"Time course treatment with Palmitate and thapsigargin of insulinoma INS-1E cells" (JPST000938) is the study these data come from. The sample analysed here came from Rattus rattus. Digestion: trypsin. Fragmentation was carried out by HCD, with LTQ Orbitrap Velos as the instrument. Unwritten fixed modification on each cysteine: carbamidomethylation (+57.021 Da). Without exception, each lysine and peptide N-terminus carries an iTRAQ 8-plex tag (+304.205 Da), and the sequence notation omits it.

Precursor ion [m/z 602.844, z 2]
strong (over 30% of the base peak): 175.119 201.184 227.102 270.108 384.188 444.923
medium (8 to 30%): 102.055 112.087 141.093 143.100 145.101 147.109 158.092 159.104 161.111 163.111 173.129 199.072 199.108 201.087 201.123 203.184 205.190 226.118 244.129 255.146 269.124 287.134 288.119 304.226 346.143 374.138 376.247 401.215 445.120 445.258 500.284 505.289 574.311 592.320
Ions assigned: y1 = 175.12 | y3 = 401.22 | y4 = 500.28 | b1 = 376.25 | b2 = 505.29 | b3 = 592.32 | y1-NH3 = 158.09 | y2-NH3 = 287.13 | y3-NH3 = 384.19 | b3-H2O = 574.31 | Imm-E = 102.06 | Imm-R-NH3 = 112.09
Sequence: AESIVPER [99%]
PTMs: only the fixed ones
Theoretical neutral mass: 1203.6766 Da
Bonds covered: 6 of 7
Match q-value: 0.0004
Precursor neutral mass: 1203.673 Da